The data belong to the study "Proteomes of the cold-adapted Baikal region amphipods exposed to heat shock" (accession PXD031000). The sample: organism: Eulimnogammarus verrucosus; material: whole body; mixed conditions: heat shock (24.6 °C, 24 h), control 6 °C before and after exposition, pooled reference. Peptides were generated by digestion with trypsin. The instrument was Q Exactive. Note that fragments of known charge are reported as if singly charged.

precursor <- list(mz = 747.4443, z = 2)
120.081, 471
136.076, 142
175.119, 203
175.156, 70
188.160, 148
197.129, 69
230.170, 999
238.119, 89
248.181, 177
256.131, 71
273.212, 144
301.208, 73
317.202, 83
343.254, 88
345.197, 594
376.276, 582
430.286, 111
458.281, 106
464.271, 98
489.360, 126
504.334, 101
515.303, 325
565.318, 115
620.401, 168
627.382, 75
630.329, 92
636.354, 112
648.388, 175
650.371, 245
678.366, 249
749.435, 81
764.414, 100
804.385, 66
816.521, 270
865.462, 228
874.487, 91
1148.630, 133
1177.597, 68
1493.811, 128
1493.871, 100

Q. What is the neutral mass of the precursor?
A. Applying (m/z − 1.00728) × 2 yields 1492.874 Da.

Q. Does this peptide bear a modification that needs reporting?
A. Yes, it bears a TMT 6/10/11-plex tag on the N-terminus and a TMT 6/10/11-plex tag on K9.

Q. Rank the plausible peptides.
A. (tmt)-DIGYPVMIK(tmt)
Conf.: 99%

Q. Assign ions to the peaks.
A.
- 376.276: y1+
- 489.360: y2+
- 620.401: y3+
- 816.521: y5+
- 345.197: b1+
- 458.281: b2+
- 515.303: b3+
- 678.366: b4+
- 874.487: b6+
- 317.202: a1+
- 430.286: a2+
- 650.371: a4+
- 1493.871: prec+
- 136.076: Imm-Y
- 230.170: intact tag

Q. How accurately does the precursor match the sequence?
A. With a calculated m/z of 747.4437, the error comes to +0.8 ppm.

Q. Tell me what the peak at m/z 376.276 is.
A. Ion: y1+. m/z: 376.276. Corresponds to the last residue (K), charge 1+.